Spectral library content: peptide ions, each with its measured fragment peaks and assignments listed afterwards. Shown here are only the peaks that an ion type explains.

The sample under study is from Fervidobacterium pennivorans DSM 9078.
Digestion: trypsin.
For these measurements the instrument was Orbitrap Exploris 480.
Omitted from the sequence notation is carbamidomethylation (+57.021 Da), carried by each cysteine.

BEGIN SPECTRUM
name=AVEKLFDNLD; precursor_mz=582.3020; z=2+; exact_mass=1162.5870
#Mass	Height	label
120.081	2130	imm F
134.045	1406	y1
143.118	10000	a2
171.113	3538	b2
230.078	739	internal-DN
240.135	1273	internal-EK-H2O
247.130	1165	y2
258.146	707	internal-EK
300.156	535	b3
371.231	606	internal-EKL
523.325	614	b5-H2O
541.337	1179	b5
688.407	1051	b6
803.431	1682	b7
900.451	1110	b8-NH3
917.474	2217	b8
976.467	815	y8-NH3
993.490	637	y8
END SPECTRUM
Reliability: confident

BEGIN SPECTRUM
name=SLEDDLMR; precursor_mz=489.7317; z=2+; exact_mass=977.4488
#Mass	Height	label
173.128	10000	a2
175.119	981	y1
183.113	391	b2-H2O
201.123	2157	b2
229.119	341	internal-DL
419.244	599	y3
534.271	592	y4
649.296	901	y5
760.325	418	y6-H2O
778.338	2455	y6
END SPECTRUM
Reliability: confident

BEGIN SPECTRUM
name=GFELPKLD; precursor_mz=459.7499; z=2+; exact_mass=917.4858
#Mass	Height	label
120.081	7051	imm F
177.102	10000	a2
205.097	3669	b2
226.155	5332	internal-PK
236.641	515	y4++
334.140	1000	b3
339.239	1777	internal-LPK
375.224	746	y3
452.323	352	internal-LPKL
472.276	4392	y4
585.361	916	y5
696.391	536	y6-H2O
714.407	412	y6
END SPECTRUM
Reliability: fairly confident